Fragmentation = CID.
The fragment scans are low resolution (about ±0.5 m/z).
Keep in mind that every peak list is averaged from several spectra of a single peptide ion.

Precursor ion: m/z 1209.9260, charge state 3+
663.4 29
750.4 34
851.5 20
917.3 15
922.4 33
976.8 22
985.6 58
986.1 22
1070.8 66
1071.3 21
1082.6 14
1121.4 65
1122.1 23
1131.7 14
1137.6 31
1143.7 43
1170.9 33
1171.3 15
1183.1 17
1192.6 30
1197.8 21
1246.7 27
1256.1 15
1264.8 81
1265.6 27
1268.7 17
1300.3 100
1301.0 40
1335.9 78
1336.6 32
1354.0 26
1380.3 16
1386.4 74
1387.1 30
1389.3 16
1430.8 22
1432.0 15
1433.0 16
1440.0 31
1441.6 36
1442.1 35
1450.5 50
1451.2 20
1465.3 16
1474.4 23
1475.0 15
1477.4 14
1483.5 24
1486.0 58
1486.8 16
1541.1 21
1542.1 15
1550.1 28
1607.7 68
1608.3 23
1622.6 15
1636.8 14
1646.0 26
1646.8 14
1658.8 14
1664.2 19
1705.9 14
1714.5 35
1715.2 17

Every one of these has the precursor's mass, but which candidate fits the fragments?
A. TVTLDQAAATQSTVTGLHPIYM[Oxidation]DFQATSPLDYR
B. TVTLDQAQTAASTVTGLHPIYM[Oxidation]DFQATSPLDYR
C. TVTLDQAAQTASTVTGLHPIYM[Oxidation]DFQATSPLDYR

B, that is, TVTLDQAQTAASTVTGLHPIYM[Oxidation]DFQATSPLDYR.

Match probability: 0.99
Explained peaks:
663.4	y5
750.4	y6
851.5	y7
922.4	y8
1197.8	y10
1622.6	y13
985.6	y16^2+
1070.8	y18^2+
1121.4	y19^2+
1170.9	y20^2+
1264.8	y22^2+
1300.3	y23^2+
1335.9	y24^2+
1386.4	y25^2+
1450.5	y26^2+
1486.0	y27^2+
1550.1	y28^2+
1607.7	y29^2+
1664.2	y30^2+
1714.5	y31^2+
1658.8	b17
1354.0	b25^2+
1389.3	b26^2+
1440.0	b27^2+
1483.5	b28^2+
1646.0	b31^2+
1082.6	b11-H2O
1380.3	b26-H2O^2+
1430.8	b27-H2O^2+
1474.4	b28-H2O^2+
1636.8	b31-H2O^2+